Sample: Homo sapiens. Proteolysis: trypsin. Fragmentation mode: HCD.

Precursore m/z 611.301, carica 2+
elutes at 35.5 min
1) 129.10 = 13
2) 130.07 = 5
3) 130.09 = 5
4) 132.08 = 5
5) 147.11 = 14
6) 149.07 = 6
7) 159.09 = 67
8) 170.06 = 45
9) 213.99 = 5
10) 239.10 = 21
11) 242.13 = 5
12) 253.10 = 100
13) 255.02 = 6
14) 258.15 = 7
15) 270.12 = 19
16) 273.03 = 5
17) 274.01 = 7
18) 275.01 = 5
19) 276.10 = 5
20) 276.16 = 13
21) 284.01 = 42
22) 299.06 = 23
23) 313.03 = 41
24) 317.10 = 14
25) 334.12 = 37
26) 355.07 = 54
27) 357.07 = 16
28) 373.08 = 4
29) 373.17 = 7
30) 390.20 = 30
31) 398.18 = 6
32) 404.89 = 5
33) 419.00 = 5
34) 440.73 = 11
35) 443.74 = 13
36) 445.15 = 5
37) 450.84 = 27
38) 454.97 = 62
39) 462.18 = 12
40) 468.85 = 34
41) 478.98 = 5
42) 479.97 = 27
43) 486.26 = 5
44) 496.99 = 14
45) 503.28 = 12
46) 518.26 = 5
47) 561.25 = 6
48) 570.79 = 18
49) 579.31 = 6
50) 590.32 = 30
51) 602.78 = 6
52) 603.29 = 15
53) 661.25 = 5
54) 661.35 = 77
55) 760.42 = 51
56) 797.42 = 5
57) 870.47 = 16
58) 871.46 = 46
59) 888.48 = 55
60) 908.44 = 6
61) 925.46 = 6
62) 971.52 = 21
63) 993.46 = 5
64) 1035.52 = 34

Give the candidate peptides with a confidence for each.
WM[Oxidation]QVASLNEK (almost certain)

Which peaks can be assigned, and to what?
mz,ion
147.11,y1
276.16,y2
390.20,y3
503.28,y4
590.32,y5
661.35,y6
760.42,y7
888.48,y8
1035.52,y9
518.26,y9^2
334.12,b2
462.18,b3
561.25,b4
129.10,y1-H2O
130.09,y1-NH3
258.15,y2-H2O
373.17,y3-NH3
486.26,y4-NH3
870.47,y8-H2O
871.46,y8-NH3
971.52,y9-CH4SO
270.12,b2-CH4SO
398.18,b3-CH4SO
445.15,b3-NH3
579.31,prec-CH4SO^2
602.78,prec-NH3^2
276.10,int. M[Oxidation]Q
159.09,imm W